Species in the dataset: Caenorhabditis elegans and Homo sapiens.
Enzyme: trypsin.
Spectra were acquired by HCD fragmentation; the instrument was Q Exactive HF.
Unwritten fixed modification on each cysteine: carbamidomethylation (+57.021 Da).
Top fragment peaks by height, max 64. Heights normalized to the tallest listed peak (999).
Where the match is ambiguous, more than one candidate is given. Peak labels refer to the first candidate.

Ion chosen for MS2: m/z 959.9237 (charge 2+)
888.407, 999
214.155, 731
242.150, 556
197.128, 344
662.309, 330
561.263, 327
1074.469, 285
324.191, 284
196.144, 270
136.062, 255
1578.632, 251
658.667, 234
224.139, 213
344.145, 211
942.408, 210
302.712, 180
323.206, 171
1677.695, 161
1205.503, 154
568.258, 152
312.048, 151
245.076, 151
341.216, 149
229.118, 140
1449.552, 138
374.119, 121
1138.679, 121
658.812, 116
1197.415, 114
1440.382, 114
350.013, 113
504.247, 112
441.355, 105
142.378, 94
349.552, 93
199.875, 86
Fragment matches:
y5+: 504.247
y6+: 561.263
y7+: 662.309
y9+: 888.407
y11+: 1074.469
y12+: 1205.503
y14+: 1449.552
y15+: 1578.632
y16+: 1677.695
b2+: 242.150
b3+: 341.216
y10-NH3+: 942.408
b2-H2O+: 224.139
b3-H2O+: 323.206
b3-NH3+: 324.191
b5-NH3+: 568.258
a2+: 214.155
internal VE: 229.118
internal ED: 245.076
internal VED: 344.145
internal EDE: 374.119
Likeliest peptide: QIVEDEMDAPETGGGNEK
ID confidence: confident
Chemical formula: C77H123N21O34S | Theoretical neutral mass: 1917.8262 Da | Bond coverage: 9 of 17 | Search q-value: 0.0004 | Protein match: alpha-1,2-Mannosidase (mans-3, Q22120) | Protein's organism: Caenorhabditis elegans | Stretches of unproven order: Q1-I2, D5-E6, D8-A9, P10-E11, G14-K18